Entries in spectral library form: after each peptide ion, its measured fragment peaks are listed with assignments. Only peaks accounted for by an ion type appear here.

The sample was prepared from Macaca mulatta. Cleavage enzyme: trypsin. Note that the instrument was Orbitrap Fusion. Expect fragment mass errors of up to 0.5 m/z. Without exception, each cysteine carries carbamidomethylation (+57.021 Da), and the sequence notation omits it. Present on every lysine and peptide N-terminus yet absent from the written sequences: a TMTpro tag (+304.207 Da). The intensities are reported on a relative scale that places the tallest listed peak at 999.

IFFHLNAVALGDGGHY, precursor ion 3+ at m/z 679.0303
425.27	422	b4++
433.17	208	y4
481.76	262	b5++
538.78	457	b6++
548.22	62	y5
565.32	81	b2
574.33	999	b7++
587.17	47	y6-H2O
605.23	427	y6
606.16	79	y6 13C
615.31	96	b8-NH3++ or b8-H2O++
618.63	514	b15+++
623.86	644	b8++
659.40	693	b9++
662.22	45	y13++
712.39	440	b3
713.41	88	b3 13C
715.92	279	b10++
718.26	251	y7
719.30	53	y7 13C
744.41	74	b11++
789.29	555	y8
790.30	180	y8 13C
801.87	347	b12++
849.53	122	b4
858.91	190	b14++
888.39	393	y9
889.40	89	y9 13C
959.42	188	y10
960.43	50	y10 13C
1073.47	396	y11
1074.44	168	y11 13C
1186.51	127	y12
Confidence: very high, 99%

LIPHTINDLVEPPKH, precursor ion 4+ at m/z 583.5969
391.77	999	y4++
531.42	463	b2
532.42	102	b2 13C
547.37	95	b7++
562.35	238	y7++
604.85	176	b8++
619.90	60	y8++
652.37	79	b9-H2O++
661.41	178	b9++
676.89	285	y9++
685.43	125	y3
710.93	166	b10++
733.42	188	y10++
766.46	539	b11-H2O++
775.45	573	b11++
782.54	199	y4
783.41	81	y4 13C
783.90	228	y11++
Confidence: very high, 99%

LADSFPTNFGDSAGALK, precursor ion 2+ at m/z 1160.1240
451.26	167	y1
564.34	256	y2
604.30	527	b3
605.34	101	b3 13C
691.39	205	b4
692.38	221	y4
810.43	181	a5
820.35	194	b5-H2O
838.44	815	b5
839.41	119	b5 13C
850.53	635	y6
851.50	148	y6 13C
1022.59	271	y8
1036.58	117	b7
1169.61	177	y9
1283.80	130	y10
1297.73	186	b9
1469.73	683	b11
1470.73	316	b11 13C
1481.79	999	y12
1482.83	458	y12 13C
1556.82	211	b12
1627.77	316	b13
1715.87	463	y14
1716.99	365	y14 13C
1755.83	135	b15
1868.99	280	b16
1869.99	113	b16 13C
1901.99	191	y16
Confidence: very high, 99%

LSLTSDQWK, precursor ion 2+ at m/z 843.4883
418.29	275	b1
451.28	256	y1
505.36	185	b2
618.38	250	b3
637.36	157	y2
719.42	202	b4
747.39	122	y3-H2O
765.41	947	y3
766.48	158	y3 13C
806.45	130	b5
834.51	603	parent-H2O++
880.48	123	y4
903.47	92	b6-H2O
921.54	999	b6
922.58	182	b6 13C
967.53	309	y5
1049.56	286	b7
1050.76	116	b7 13C
1068.60	429	y6
1069.56	123	y6 13C
1181.71	187	y7
1235.66	280	b8
1236.79	94	b8 13C
1268.65	767	y8
1269.78	138	y8 13C
Confidence: very high, 99%

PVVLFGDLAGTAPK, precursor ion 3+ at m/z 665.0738
548.38	925	y2
573.30	37	b8++
608.82	82	b9++
619.39	62	y3
620.41	17	y3 13C
637.33	33	b10++
659.12	73	parent-H2O+++
678.85	39	b11-H2O++
687.86	72	b11++
714.43	999	b12-H2O++
720.40	21	y4
723.38	218	b12++
759.41	29	y5-H2O
760.52	12	y5-H2O 13C
777.43	30	y5
Confidence: very high, 99%